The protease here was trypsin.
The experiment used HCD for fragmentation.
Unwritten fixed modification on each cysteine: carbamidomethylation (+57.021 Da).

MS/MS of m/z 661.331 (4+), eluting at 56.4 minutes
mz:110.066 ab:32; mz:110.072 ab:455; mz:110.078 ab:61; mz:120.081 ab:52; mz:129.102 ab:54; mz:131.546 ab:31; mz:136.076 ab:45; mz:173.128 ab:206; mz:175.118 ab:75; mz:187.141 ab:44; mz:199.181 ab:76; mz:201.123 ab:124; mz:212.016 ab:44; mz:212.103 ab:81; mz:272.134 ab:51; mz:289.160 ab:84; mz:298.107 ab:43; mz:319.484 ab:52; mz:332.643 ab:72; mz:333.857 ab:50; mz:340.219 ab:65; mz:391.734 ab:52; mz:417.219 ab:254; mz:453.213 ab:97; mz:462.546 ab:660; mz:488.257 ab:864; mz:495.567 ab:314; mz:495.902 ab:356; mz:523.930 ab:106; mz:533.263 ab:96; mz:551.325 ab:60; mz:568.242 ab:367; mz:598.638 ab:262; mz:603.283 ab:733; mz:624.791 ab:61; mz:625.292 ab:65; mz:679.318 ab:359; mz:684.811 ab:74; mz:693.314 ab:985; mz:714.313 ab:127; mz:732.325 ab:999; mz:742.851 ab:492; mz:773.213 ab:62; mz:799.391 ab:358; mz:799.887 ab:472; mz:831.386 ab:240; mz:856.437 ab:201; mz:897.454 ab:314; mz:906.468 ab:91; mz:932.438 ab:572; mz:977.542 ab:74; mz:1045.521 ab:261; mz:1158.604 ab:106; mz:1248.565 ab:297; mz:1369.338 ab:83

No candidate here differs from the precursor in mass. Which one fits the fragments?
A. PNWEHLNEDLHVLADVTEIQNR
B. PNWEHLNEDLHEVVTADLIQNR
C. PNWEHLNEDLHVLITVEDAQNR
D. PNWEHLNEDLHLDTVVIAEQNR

PNWEHLNEDLHVLITVEDAQNR, choice C.

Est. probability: 99%
Identified fragments: imm(H) 110.07 | internal-TV-CO 173.13 | y1 175.12 | internal-TV 201.12 | b2 212.10 | y2-NH3 272.13 | y2 289.16 | b5^2 332.64 | y3 417.22 | b11^3 462.55 | y4 488.26 | b12^3 495.57 | b12^3 isotope 495.90 | b13^3 533.26 | b9^2 568.24 | y5 603.28 | b10^2 624.79 | b10^2 isotope 625.29 | b11-NH3^2 684.81 | b11^2 693.31 | y6-H2O 714.31 | y6 732.33 | b12^2 742.85 | b13^2 799.39 | b13^2 isotope 799.89 | y7 831.39 | b15-H2O^2 897.45 | b15^2 906.47 | y8 932.44 | y9 1045.52 | y10 1158.60 | b10 1248.57